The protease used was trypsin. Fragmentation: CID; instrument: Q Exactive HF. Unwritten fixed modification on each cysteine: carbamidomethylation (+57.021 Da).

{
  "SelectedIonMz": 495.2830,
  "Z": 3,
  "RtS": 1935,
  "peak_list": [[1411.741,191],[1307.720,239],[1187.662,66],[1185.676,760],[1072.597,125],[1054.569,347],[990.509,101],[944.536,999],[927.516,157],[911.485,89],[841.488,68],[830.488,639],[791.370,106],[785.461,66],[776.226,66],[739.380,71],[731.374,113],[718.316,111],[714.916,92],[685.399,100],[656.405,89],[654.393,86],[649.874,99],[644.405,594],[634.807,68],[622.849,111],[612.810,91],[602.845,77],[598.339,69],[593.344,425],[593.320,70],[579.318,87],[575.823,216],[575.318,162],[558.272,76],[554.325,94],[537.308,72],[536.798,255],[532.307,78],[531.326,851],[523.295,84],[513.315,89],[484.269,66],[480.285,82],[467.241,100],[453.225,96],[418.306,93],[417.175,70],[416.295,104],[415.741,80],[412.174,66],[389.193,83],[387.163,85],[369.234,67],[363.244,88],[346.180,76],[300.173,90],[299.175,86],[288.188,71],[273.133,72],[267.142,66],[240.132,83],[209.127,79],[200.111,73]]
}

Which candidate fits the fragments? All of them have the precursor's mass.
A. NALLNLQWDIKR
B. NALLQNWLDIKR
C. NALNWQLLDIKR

B, NALLQNWLDIKR.

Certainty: 99%
Interpreted peaks:
299.175,b3
300.173,int. WL
415.741,y6 2+
416.295,y3
513.315,y4-H2O
523.295,b5-NH3
531.326,y4
536.798,y8 2+
593.344,y9 2+
644.405,y5
649.874,y10 2+
685.399,y11 2+
830.488,y6
927.516,y7-NH3
944.536,y7
1054.569,y8-H2O
1072.597,y8
1185.676,y9